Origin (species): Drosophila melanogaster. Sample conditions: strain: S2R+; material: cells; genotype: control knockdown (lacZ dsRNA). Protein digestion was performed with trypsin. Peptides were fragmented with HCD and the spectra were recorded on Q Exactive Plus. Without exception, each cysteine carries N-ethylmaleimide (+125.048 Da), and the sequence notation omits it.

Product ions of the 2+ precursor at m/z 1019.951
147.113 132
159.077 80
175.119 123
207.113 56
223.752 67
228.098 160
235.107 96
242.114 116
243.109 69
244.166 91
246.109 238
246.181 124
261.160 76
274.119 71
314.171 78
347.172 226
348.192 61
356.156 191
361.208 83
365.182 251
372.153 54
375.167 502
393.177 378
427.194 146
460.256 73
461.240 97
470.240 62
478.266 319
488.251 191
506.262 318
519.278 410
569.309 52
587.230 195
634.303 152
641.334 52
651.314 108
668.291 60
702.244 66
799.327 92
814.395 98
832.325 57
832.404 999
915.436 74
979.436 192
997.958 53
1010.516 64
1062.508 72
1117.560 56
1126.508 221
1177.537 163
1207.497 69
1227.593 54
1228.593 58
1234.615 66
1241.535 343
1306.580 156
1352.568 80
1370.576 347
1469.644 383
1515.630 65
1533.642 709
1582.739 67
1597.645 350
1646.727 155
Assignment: TGSFIYEDFM(+15.99)PTDGTDVK
Confidence: secure
Other candidates: none
Elemental formula: C90H131N19O33S
Observed mass: 2037.887 Da
Fragment annotation:
832.404: y8
1533.642: y13
375.167: b4-H2O
519.278: y5
1469.644: y13-CH4SO
393.177: b4
1370.576: y12
1241.535: y11
478.266: a5
506.262: b5
365.182: a4
246.109: b3
1126.508: y10
587.230: int PTDGTD
979.436: y9
488.251: b5-H2O
1177.537: y11-CH4SO
228.098: b3-H2O
1306.580: y12-CH4SO
1646.727: y14
634.303: y6
147.113: y1
246.181: y2
651.314: b6-H2O
814.395: y8-H2O
235.107: int SF
361.208: y3
159.077: b2
1352.568: y12-H2O
261.160: int FI
915.436: y9-CH4SO
1062.508: y10-CH4SO
1207.497: b10
1515.630: y13-H2O
348.192: int SFI
207.113: int SF-CO